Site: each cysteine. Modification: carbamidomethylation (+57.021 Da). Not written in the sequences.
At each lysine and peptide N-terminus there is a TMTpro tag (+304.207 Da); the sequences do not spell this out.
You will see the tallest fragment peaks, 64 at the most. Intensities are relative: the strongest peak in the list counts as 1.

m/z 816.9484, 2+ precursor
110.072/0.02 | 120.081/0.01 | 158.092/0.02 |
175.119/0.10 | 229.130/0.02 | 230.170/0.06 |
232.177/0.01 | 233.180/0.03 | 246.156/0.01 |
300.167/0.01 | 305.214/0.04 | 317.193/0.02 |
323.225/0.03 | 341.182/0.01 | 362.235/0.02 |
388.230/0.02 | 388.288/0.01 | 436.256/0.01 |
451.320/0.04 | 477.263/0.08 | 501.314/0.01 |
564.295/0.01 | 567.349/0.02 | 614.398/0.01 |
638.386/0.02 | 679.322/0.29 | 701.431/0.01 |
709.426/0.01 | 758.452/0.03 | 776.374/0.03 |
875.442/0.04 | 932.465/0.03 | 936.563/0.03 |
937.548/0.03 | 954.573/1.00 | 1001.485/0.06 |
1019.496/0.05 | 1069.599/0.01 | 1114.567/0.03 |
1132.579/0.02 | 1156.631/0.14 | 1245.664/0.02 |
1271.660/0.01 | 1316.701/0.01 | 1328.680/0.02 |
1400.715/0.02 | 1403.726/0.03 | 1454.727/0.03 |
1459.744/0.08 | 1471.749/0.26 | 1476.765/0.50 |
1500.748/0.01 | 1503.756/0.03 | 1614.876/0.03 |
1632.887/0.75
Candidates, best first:
1) GDSDPVGSLLAAAR	very high
Modified residues: only the fixed ones | Elemental formula: C63[13C]7H118N18[15N]2O24 | Calculated mass: 1631.8803 Da | Error: +1.2 ppm | Share of listed intensity explained: 70% | Cleavages seen: 13 of 13 | From protein: Galactokinase (GALK1, A0A9F2QX15) | Species: Python bivittatus | Order not shown by the fragments: none
Peak assignments: y1-NH3 at 158.092 | y1 at 175.119 | y2-NH3 at 229.130 | y2 at 246.156 | y3-NH3 at 300.167 | whole tag at 305.214 | y3 at 317.193 | internal-PVGS at 341.182 | b1 at 362.235 | y4 at 388.230 | b2 at 477.263 | y5 at 501.314 | b3 at 564.295 | internal-PVGSLL at 567.349 | y6 at 614.398 | b4 at 679.322 | y7 at 701.431 | y8 at 758.452 | b5 at 776.374 | b6 at 875.442 | b7 at 932.465 | y10-H2O at 936.563 | y10-NH3 at 937.548 | y10 at 954.573 | b8-H2O at 1001.485 | b8 at 1019.496 | y11 at 1069.599 | b9-H2O at 1114.567 | b9 at 1132.579 | y12 at 1156.631 | b10 at 1245.664 | y13 at 1271.660 | b11 at 1316.701 | precursor at 1632.887

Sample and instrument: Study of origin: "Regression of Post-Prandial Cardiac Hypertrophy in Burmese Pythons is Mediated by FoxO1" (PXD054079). Taxonomy: Python bivittatus. Recorded for this sample: material: heart ventricle tissue; mixed: pooled feeding timepoints (TMT multiplex). The protease used was trypsin. The data come from Q Exactive HF-X. Fragments with a clear isotope pattern were recalculated as singly charged ions.